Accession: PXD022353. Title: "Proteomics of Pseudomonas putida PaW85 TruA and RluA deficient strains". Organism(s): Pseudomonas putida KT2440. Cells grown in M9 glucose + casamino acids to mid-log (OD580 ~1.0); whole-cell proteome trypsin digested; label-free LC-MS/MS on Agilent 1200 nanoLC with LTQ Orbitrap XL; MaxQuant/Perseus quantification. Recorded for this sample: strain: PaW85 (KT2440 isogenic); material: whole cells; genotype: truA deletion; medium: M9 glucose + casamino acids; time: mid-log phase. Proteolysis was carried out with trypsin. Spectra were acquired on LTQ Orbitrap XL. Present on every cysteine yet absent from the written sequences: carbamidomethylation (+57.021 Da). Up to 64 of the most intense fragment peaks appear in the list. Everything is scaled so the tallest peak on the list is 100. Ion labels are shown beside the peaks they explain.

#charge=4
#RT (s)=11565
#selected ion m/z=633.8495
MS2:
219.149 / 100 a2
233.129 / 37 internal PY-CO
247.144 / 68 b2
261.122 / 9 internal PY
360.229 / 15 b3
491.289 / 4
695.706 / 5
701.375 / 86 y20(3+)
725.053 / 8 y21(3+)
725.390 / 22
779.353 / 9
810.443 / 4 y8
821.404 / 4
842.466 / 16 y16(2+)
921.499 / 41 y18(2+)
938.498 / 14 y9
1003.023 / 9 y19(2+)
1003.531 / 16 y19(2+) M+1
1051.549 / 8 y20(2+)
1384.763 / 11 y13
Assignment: VFLAPYSANGKPLHVQGFLGAFAK
P(correct): 90%
Modifications: none | Formula: C122H182N30O29 | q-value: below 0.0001 | Source protein: D-2-hydroxyglutarate dehydrogenase (ydiJ, Q88EH0)